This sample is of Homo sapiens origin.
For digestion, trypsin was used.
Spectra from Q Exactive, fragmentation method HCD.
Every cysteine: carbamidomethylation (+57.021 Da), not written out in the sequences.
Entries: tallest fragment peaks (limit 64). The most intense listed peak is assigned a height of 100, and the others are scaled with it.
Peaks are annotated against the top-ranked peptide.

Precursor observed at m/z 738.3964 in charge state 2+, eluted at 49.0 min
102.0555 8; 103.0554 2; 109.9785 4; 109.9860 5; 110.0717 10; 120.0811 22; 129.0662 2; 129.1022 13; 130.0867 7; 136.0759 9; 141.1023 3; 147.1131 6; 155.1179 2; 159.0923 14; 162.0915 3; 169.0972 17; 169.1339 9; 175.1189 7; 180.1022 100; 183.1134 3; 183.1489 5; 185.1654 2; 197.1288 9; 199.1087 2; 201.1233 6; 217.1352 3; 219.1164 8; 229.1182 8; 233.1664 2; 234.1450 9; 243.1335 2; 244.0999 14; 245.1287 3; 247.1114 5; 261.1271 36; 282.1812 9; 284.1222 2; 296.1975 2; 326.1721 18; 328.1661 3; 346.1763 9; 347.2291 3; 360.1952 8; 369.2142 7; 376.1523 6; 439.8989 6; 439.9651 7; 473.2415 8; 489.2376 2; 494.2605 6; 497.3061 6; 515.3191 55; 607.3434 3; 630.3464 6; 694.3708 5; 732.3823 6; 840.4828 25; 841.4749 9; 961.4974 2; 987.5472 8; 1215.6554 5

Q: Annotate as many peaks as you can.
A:
  515.3191 y5
  261.1271 b2
  840.4828 y8
  120.0811 imm F
  326.1721 int(PLD)
  129.1022 y1-H2O
  234.1450 y2
  197.1288 b2-CH4SO
  282.1812 int(PAL)
  473.2415 int(VEFP)
  360.1952 b3
  102.0555 imm E
  987.5472 y9
  130.0867 y1-NH3
  369.2142 int(PALS)
  147.1131 y1
  494.2605 int(PLDPA)
  630.3464 y6
  376.1523 int(M[+15.9949]VE)
  497.3061 y5-H2O
  1215.6554 y11
  347.2291 y3
  607.3434 int(PLDPAL)
  296.1975 b3-CH4SO
  489.2376 b4
  284.1222 int(DPA)

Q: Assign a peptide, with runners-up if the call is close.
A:
1. LM[+15.9949]VEFPLDPALSK, 99%

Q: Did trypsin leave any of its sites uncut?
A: No.